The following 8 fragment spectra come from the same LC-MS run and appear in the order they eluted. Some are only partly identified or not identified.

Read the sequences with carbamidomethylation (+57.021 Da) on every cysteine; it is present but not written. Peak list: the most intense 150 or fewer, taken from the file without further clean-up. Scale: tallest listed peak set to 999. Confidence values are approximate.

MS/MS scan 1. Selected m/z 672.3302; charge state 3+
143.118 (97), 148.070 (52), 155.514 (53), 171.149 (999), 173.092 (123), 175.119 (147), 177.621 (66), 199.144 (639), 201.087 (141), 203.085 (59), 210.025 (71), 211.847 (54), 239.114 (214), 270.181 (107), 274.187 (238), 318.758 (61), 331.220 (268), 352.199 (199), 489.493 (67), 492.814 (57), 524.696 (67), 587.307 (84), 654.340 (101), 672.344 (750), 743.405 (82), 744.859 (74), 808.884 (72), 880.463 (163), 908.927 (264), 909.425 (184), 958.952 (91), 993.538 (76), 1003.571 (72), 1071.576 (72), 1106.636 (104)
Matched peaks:
ion	m/z
y1	175.119
y2	331.220
y11^2	587.307
y14^2	744.859
y15^2	808.884
y17^2	908.927
b2	199.144
b3	270.181
a2	171.149
AT internal	173.092
AE internal	201.087
y17^2+i	909.425
Ranking:
* VVAEQEADSNAVATSPDRR: 90%
Chemical formula: C81H135N27O33
Precursor error: -1.4 ppm
Explained intensity: 52%
Protein match: Uncharacterized protein (LtaPh_3614700, A0A640KW39)
Protein's organism: Leishmania tarentolae
Another precursor seems to contribute: THIIHTGPVDVR, charge 2, m/z 672.87; its peaks: b2 239.114, y2 274.187, b3 352.199, y7 743.405, y8 880.463, y10 1106.636

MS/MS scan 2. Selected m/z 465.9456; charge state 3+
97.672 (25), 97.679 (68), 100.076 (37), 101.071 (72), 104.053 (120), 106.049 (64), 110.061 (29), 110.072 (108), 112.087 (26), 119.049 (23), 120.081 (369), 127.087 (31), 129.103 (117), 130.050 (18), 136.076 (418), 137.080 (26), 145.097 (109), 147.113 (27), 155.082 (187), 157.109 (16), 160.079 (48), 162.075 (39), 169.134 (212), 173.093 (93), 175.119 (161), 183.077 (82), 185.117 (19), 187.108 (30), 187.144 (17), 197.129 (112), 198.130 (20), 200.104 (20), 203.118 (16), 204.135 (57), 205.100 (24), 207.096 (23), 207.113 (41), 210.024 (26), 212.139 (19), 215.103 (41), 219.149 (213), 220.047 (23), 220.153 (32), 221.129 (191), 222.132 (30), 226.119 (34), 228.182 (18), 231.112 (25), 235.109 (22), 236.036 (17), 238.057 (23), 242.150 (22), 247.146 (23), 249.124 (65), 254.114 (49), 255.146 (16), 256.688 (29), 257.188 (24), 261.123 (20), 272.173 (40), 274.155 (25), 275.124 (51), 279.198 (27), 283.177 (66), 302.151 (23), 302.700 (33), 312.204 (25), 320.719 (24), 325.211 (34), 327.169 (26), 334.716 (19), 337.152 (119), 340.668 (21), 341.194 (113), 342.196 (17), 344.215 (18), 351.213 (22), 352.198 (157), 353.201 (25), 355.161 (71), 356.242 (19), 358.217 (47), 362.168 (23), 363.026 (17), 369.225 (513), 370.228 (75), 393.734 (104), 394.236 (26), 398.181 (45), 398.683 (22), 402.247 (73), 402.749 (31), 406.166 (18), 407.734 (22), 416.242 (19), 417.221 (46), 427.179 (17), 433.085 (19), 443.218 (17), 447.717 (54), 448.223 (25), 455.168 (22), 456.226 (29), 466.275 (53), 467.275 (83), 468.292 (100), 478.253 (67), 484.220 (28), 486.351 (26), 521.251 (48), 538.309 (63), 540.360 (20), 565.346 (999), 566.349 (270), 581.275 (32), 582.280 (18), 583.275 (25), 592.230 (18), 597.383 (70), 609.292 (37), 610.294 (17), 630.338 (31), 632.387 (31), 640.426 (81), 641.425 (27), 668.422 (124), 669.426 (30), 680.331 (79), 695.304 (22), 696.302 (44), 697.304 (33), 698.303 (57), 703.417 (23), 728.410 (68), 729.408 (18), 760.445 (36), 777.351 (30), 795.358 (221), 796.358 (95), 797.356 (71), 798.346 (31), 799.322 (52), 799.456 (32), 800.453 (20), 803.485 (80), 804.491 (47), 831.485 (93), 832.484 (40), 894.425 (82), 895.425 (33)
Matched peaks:
ion	m/z
y1	175.119
y6	831.485
y6^2	416.242
b5	565.346
b5^2	283.177
y1-H2O	157.109
y6-NH3^2	407.734
b7-H2O	803.485
b7-H2O^2	402.247
Q immonium	101.071
R-NH3 immonium	112.087
b7-H2O^2+i	402.749
b5+i	566.349
b7-H2O+i	804.491
y6+i	832.484
Ranking:
* TPLPRQKITWR: 75%

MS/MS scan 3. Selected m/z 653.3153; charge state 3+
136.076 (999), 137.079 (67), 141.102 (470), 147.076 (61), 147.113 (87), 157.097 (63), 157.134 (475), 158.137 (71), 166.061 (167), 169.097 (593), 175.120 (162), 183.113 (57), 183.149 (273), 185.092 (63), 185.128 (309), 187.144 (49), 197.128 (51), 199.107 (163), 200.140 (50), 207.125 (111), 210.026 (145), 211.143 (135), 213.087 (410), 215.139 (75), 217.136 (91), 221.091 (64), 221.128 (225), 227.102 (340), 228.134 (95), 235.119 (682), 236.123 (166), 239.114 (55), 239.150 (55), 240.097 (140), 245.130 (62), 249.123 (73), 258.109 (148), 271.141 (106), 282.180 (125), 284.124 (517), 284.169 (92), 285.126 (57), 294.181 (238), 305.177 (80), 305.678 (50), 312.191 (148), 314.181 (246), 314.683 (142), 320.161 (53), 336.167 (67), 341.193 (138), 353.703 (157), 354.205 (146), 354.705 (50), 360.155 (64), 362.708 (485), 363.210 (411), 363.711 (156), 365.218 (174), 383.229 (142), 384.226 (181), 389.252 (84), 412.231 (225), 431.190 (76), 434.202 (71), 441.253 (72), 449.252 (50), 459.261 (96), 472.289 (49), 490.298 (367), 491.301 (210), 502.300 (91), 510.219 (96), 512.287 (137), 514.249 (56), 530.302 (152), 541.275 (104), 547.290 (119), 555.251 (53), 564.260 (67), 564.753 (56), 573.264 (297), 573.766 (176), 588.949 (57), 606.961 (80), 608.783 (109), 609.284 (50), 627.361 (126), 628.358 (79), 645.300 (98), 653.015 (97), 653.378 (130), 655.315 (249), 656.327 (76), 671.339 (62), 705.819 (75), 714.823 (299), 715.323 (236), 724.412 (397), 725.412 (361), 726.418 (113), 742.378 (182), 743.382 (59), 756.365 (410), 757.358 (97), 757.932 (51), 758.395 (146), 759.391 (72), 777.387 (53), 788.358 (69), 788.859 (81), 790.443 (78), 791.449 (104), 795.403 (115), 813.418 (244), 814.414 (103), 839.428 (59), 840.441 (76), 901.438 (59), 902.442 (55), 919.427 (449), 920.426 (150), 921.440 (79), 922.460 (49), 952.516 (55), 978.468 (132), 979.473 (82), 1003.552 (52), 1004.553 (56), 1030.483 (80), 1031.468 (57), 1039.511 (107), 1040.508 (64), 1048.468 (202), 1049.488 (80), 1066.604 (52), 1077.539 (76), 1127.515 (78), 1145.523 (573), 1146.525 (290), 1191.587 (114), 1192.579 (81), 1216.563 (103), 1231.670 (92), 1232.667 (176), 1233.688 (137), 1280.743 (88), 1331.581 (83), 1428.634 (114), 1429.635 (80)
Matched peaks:
ion	m/z
y1	147.113
y2	284.169
y3	341.193
y4	412.231
y5	541.275
y5^2	271.141
y6	655.315
y7	756.365
y8	919.427
y9	1048.468
y10	1145.523
y10^2	573.264
y11	1216.563
y11^2	608.783
y12	1331.581
y13	1428.634
y13^2	714.823
y14^2	788.358
b2	169.097
b3	282.180
b4	383.229
b5	530.302
b7	742.378
b8	813.418
b10	1039.511
y10-H2O	1127.515
y10-H2O^2	564.260
y10-NH3^2	564.753
y13-H2O^2	705.819
b4-H2O	365.218
b5-H2O	512.287
b8-H2O	795.403
a2	141.102
a5	502.300
prec^2	979.473
PI-CO internal	183.149
PD-CO internal	185.092
IT-CO internal	187.144
IT-H2O internal	197.128
PE-CO internal	199.107
PI internal	211.143
PD internal	213.087
IT internal	215.139
FP-CO internal	217.136
TF-CO internal	221.128
PE internal	227.102
EAG-H2O internal	240.097
FP internal	245.130
TF internal	249.123
EAG internal	258.109
PDA internal	284.124
PIT-H2O internal	294.181
PIT internal	312.191
FPD internal	360.155
FPDA internal	431.190
PITF internal	459.261
PDAPE internal	510.219
PITFPD internal	671.339
Y immonium	136.076
Y immonium+i	137.079
PDA internal+i	285.126
y10^2+i	573.766
y11^2+i	609.284
y13^2+i	715.323
b7+i	743.382
y14^2+i	788.859
b8+i	814.414
y8+i	920.426
b10+i	1040.508
y10+i	1146.525
y13+i	1429.635
Ranking:
* APITFPDAPEYTNEAGHK: 98%
Chemical formula: C88H128N22O29
Precursor error: +1.2 ppm
Explained intensity: 56%
Protein match: Mitochondrial RNA binding complex 1 subunit (LtaPh_2119400, A0A640KLW5)
Protein's organism: Leishmania tarentolae
Another precursor seems to contribute: ALEQPHTLLLDPHTTLR, charge 3, m/z 652.36; its peaks: y1 175.120, b2 185.128, y3 389.252, y4 490.298, y5 627.361, y6 724.412, b7 777.387, y8 952.516, b9 1003.552, b11 1231.670

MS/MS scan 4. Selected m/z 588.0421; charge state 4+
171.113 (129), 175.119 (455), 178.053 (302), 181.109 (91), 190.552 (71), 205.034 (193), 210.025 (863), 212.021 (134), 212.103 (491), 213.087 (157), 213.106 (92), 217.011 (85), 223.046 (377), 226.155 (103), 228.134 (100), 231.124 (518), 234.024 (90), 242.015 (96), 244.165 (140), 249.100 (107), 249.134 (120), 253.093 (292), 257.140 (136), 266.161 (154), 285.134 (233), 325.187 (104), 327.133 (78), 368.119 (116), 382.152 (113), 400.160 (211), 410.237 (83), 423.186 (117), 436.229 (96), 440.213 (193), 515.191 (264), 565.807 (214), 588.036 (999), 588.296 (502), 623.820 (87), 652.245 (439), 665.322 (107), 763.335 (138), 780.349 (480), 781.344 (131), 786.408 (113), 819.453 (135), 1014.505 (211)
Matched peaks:
ion	m/z
y1	175.119
y3	436.229
y6	819.453
y6^2	410.237
y9^2	565.807
b2	266.161
b5	665.322
b6	780.349
b11^3	440.213
y8-NH3	1014.505
b2-NH3	249.134
PNL internal	325.187
DHD internal	368.119
HFD internal	400.160
FDHD internal	515.191
Ranking:
* KHFDHDPNLDVPDLNRFNR: 90%
Chemical formula: C103H153N33O31
Precursor error: -0.7 ppm
Explained intensity: 28%
Protein match: Uncharacterized protein (LtaPh_2409100, A0A640KI98)
Protein's organism: Leishmania tarentolae

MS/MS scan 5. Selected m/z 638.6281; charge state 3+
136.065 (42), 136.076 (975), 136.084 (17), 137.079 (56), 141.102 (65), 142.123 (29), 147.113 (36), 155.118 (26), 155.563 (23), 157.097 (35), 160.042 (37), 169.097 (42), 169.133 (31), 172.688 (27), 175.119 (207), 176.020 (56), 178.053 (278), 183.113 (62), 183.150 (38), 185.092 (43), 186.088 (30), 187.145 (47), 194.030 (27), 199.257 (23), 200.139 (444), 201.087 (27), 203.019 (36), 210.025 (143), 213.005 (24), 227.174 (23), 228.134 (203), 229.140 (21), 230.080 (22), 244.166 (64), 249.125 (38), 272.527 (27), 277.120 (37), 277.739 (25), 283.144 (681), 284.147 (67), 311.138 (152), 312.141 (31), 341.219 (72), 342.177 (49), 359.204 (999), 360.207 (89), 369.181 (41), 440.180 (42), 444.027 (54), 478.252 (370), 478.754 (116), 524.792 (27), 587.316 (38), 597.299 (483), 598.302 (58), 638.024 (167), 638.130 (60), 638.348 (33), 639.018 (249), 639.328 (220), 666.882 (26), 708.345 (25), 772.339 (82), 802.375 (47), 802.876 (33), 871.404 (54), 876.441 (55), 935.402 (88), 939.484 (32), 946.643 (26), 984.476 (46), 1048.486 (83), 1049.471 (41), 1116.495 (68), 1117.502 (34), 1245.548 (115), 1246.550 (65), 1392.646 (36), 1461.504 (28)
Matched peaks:
ion	m/z
y1	175.119
y3	359.204
y5	587.316
y8^2	478.252
y14^2	802.375
b2	311.138
b3	440.180
y3-NH3	342.177
a2	283.144
PS-CO internal	157.097
PS internal	185.092
FE-CO internal	249.125
FE internal	277.120
PRDLD internal	597.299
Y immonium	136.076
Y immonium+i	137.079
a2+i	284.147
b2+i	312.141
y3+i	360.207
y8^2+i	478.754
PRDLD internal+i	598.302
y14^2+i	802.876
Ranking:
* YFETTMADPRDLDPSR: 90%
Chemical formula: C82H124N22O29S
Precursor error: -0.0 ppm
Explained intensity: 55%
Protein match: Kinteoplast poly(A) polymerase complex 1 subunit (LtaPh_3228700, A0A640KPE5)
Protein's organism: Leishmania tarentolae
Another precursor seems to contribute: NILYSMYM(ox)PK, charge 2, m/z 638.31; its peaks: y1 147.113, b2 228.134, y2 244.166, b3 341.219, y6 772.339, y7 935.402, y8 1048.486

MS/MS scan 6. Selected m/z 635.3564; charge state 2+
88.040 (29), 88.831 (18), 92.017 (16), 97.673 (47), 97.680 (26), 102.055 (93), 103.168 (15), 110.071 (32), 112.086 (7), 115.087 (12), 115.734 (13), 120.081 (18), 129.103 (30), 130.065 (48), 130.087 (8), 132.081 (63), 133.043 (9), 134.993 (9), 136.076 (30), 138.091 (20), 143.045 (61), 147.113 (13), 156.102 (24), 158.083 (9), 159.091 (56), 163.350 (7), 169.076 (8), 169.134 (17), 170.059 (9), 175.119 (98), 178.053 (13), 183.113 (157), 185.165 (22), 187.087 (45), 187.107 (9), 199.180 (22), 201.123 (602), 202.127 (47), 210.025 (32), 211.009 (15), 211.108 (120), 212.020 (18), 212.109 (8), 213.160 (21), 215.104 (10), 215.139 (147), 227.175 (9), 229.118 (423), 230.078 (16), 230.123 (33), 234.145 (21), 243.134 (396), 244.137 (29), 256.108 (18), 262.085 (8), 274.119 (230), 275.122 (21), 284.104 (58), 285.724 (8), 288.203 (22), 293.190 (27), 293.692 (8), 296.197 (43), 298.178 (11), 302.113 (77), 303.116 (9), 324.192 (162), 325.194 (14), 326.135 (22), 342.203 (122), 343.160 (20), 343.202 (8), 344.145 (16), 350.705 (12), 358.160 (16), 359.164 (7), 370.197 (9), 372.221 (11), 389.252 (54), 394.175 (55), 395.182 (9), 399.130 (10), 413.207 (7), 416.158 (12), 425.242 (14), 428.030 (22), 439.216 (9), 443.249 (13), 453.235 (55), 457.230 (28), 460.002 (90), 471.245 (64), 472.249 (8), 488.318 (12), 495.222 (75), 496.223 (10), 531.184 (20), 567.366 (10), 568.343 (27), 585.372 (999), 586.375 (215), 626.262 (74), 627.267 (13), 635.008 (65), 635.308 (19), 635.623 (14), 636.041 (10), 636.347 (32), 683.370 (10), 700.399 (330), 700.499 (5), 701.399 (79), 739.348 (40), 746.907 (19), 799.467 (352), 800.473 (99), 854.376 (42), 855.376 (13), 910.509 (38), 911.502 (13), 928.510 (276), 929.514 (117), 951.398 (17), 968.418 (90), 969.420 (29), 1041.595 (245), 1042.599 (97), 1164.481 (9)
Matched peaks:
ion	m/z
y1	175.119
y2	288.203
y3	389.252
y4	488.318
y5	585.372
y5^2	293.190
y6	700.399
y6^2	350.705
y7	799.467
y8	928.510
y9	1041.595
b2	229.118
b3	342.203
b4	471.245
y3-NH3	372.221
y5-H2O	567.366
y5-NH3	568.343
y6-NH3	683.370
b2-H2O	211.108
b3-H2O	324.192
b4-H2O	453.235
a1	102.055
a2	201.123
a4	443.249
VL-CO internal	185.165
VD-CO internal	187.107
VL internal	213.160
VD internal	215.104
TL internal	215.139
LE internal	243.134
PVT internal	298.178
EVD-H2O internal	326.135
EVD internal	344.145
LEVD internal	457.230
D immonium	88.040
R-NH3 immonium	112.086
a2+i	202.127
b2-H2O+i	212.109
b2+i	230.123
LE internal+i	244.137
y5^2+i	293.692
b3-H2O+i	325.194
b4+i	472.249
y5+i	586.375
y6+i	701.399
y7+i	800.473
y8+i	929.514
y9+i	1042.599
Ranking:
* EVLEVDPVTLR: 99%
Chemical formula: C56H96N14O19
Precursor error: +0.5 ppm
Explained intensity: 70%
Protein match: Uncharacterized protein (LtaPh_1503300, A0A640KHI2)
Protein's organism: Leishmania tarentolae
Another precursor seems to contribute: DWNDLMTCSK, charge 2, m/z 635.27; its peaks: y1 147.113, y2 234.145, b2 302.113, y3 394.175, b3 416.158, y4 495.222, b4 531.184, y5 626.262, y6 739.348, y7 854.376, y8 968.418

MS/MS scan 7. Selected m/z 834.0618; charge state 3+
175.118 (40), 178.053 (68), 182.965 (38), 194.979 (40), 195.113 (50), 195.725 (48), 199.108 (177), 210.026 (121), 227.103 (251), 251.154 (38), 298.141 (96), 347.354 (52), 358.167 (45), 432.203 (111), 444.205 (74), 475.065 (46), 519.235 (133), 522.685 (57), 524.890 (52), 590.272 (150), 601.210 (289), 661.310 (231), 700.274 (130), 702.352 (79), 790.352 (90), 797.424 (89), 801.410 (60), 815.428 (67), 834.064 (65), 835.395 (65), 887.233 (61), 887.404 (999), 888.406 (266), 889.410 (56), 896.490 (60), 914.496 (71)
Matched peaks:
ion	m/z
y1	175.118
y3	432.203
y4	519.235
y5	590.272
y6	661.310
y7	790.352
y8	887.404
y8^2	444.205
b7	702.352
b8	815.428
b9	914.496
b8-H2O	797.424
b9-H2O	896.490
prec^3	834.064
PE-CO internal	199.108
PE internal	227.103
PEA internal	298.141
PEGSDD internal	601.210
y8+i	888.406
y8+2i	889.410
Ranking:
* VGSVMLDIVPEGSDDVPEAASPCR: 90%
Chemical formula: C104H170N28O39S2
Precursor error: +0.6 ppm
Explained intensity: 78%
Protein match: Dihydrolipoamide acetyltransferase component of pyruvate dehydrogenase complex (LtaPh_0501900, A0A640K9E7)
Protein's organism: Leishmania tarentolae

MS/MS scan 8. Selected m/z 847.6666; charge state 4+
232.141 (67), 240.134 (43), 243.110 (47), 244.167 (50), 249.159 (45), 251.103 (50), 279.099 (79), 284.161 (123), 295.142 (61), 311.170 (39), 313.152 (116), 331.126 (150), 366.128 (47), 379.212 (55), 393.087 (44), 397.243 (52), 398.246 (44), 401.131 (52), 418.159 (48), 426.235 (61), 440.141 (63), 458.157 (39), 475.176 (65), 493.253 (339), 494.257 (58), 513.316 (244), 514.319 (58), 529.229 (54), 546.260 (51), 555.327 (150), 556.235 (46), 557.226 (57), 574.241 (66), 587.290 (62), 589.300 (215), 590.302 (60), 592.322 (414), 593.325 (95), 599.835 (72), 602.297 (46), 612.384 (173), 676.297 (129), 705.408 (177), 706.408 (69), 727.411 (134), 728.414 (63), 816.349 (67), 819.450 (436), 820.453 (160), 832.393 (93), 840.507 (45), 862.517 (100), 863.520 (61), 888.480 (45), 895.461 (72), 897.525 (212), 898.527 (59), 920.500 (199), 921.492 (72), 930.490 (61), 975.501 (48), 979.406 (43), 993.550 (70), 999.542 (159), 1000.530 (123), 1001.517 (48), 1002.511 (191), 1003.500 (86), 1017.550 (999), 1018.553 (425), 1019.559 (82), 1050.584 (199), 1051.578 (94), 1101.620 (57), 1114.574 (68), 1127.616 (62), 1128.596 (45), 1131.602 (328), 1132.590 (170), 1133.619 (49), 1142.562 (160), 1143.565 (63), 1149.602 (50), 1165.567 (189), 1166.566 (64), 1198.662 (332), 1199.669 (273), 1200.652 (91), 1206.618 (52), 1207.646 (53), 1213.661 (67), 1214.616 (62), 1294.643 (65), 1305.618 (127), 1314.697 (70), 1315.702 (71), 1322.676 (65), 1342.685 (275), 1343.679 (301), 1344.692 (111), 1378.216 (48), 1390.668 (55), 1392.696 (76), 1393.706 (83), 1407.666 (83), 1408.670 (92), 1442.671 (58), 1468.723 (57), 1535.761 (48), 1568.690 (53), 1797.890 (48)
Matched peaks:
ion	m/z
y2	232.141
y3	379.212
y4	493.253
y5	592.322
y6	705.408
y7	819.450
y8	920.500
y9	1017.550
y10	1131.602
b3	331.126
b4	418.159
b5	475.176
b6	574.241
b8	816.349
b9	979.406
b12	1305.618
y9-H2O	999.542
y9-NH3	1000.530
y10-NH3	1114.574
b4-NH3	401.131
b5-NH3	458.157
b6-H2O	556.235
b6-NH3	557.226
NPT-H2O internal	295.142
PVN internal	311.170
NPT internal	313.152
SYD internal	366.128
LNPT internal	426.235
PVNSYD internal	676.297
y4+i	494.257
y5+i	593.325
y6+i	706.408
y7+i	820.453
y9+i	1018.553
y9+2i	1019.559
Ranking:
* TNDSGVNQYGLRPVNSYDYLNPTNLVNFGR: 98%
Chemical formula: C148H223N43O49
Precursor error: +2.7 ppm
Explained intensity: 44%
Protein match: Uncharacterized protein (LtaPh_2108900, A0A640KGJ5)
Protein's organism: Leishmania tarentolae
Another precursor seems to contribute: RPSLTPPLMGYEPGFGLDVPQLR, charge 3, m/z 847.45; its peaks: y4 513.316, b5 555.327, y5 612.384, y6 727.411, b8 862.517, b10 1050.584, y11 1198.662, b12 1342.685

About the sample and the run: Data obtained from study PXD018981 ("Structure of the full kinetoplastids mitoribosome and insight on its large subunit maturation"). Organisms in this study: Leishmania tarentolae and Trypanosoma cruzi cruzi. Digestion of the proteins employed trypsin. Instrument: Q Exactive; fragmentation: HCD.